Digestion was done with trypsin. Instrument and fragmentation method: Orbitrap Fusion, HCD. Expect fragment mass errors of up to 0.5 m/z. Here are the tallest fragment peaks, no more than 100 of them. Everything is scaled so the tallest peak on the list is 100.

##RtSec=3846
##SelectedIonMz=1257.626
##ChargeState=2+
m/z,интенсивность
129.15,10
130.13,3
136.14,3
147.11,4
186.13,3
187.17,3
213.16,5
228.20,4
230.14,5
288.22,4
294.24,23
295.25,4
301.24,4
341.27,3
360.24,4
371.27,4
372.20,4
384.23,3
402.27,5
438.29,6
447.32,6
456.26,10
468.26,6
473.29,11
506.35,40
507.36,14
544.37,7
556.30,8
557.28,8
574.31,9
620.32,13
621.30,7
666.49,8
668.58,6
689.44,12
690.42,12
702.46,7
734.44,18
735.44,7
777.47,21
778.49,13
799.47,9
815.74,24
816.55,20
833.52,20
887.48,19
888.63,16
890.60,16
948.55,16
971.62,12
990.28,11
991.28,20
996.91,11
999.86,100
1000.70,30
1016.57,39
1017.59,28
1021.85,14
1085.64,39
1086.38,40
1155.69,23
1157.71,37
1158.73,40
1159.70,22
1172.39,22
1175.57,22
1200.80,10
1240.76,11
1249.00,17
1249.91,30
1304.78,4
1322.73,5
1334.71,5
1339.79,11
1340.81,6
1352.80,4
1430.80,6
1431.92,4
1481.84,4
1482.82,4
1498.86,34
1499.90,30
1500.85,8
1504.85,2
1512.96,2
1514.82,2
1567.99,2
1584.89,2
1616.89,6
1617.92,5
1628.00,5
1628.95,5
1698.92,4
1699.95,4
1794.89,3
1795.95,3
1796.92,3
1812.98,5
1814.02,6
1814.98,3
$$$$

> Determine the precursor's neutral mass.
With 1.00728 as the proton mass, (m/z − 1.00728) × 2 = 2513.237 Da.

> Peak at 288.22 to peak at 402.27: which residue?
Gap 114.05: asparagine (N), residue mass 114.04.

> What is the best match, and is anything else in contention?
TADNATKNAEPLINLDVNNPDFK [99%]

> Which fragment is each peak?
y1-H2O	129.15
y1	147.11
b3	288.22
y2	294.24
b4-H2O	384.23
b4	402.27
b5-NH3	456.26
b5	473.29
y4	506.35
y4 13C	507.36
b6-H2O	556.30
b6-NH3	557.28
b6	574.31
y5	620.32
b7	702.46
y6	734.44
y6 13C	735.44
b8-NH3	799.47
y7	833.52
b9	887.48
y8	948.55
b10	1016.57
b10 13C	1017.59
y18++	1021.85
a11	1085.64
y10-H2O	1157.71
y10	1175.57
precursor-H2O++	1249.00
b13-NH3	1322.73
b13	1339.79
b13 13C	1340.81
y13-NH3	1481.84
y13-NH3 13C	1482.82
y13	1498.86
y13 13C	1499.90
y14	1628.00
y14 13C	1628.95
y15	1698.92
y15 13C	1699.95
y16-H2O	1794.89
y16	1812.98
y16 13C	1814.02

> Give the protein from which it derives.
RNA transcription, translation and transport factor protein (RTRAF, Q9Y224), residues 109 to 131.

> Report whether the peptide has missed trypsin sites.
n = 1; after K7.